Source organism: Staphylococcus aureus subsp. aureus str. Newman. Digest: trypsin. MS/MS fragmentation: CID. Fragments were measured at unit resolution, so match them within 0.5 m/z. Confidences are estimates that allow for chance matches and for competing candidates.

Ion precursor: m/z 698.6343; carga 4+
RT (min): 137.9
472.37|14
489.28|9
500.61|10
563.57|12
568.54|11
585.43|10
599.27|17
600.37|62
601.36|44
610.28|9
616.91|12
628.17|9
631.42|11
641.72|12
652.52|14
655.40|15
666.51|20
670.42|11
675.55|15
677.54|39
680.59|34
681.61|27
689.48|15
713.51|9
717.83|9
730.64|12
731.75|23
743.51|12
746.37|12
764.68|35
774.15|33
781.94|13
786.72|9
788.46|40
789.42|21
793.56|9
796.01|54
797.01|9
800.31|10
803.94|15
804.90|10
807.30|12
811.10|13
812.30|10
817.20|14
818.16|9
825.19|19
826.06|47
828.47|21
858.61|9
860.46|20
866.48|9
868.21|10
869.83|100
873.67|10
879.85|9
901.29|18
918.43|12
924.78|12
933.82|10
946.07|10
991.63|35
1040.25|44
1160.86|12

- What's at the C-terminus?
  That is arginine (R).

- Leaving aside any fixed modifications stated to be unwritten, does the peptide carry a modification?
  Yes. Reportable: a heavy SILAC label on R6 and a heavy SILAC label on R25.

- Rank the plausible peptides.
  LVEMVR(+10.01)PQLSSVIQPLYDIGAVGMR(+10.01) (0.99)

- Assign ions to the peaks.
  y4	472.37
y6	600.37
b12 2+	675.55
y7	713.51
y21 3+	774.15
b14 2+	796.01
y8	828.47
y16 2+	858.61
b16 2+	901.29
y9	991.63
b18 2+	1040.25

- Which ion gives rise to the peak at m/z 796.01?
  m/z 796.01 represents b14 2+, namely the first 14 residues (LVEMVRPQLSSVIQ), charge 2+.

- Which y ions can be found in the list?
  y4, y6, y7, y8, y9, y16 and y21.